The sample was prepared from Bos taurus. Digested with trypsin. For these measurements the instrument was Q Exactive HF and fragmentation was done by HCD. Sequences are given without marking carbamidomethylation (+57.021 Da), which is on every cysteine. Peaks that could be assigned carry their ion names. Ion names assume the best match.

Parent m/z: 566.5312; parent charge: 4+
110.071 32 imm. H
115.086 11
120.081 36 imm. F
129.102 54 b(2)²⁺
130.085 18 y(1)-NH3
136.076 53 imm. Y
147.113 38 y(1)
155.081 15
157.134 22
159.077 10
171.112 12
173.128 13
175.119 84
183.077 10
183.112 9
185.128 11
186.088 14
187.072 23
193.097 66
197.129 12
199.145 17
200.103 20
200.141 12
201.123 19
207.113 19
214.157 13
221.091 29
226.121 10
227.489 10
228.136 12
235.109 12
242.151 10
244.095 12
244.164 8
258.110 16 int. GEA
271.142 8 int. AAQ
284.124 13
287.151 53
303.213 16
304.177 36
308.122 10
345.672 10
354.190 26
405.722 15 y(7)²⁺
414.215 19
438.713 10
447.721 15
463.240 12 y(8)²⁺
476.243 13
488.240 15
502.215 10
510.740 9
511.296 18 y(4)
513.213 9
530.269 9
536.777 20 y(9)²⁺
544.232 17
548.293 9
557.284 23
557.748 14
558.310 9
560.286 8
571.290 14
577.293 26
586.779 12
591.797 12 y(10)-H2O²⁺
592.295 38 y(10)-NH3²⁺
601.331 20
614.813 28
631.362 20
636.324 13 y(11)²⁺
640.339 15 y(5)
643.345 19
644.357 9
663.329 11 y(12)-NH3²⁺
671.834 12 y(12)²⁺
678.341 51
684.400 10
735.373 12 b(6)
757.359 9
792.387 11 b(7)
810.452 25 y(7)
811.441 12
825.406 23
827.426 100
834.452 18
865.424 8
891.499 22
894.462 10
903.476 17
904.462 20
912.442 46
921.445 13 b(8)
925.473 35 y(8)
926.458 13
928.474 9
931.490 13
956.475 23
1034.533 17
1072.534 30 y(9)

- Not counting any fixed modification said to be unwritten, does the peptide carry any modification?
  Nope.

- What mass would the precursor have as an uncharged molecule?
  Applying (m/z − 1.00728) × 4 yields 2262.096 Da.

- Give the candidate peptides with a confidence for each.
  KKEEGYGEAAQFDGLEHQVK, 0.99

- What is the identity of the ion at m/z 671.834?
  At m/z 671.834 the ion is y(12)²⁺, which denotes the last 12 residues (AAQFDGLEHQVK), charge 2+.

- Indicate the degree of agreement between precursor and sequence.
  Calculated m/z 566.5302 implies an error of +1.8 ppm.

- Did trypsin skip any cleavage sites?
  2, C-terminal to K1 and K2.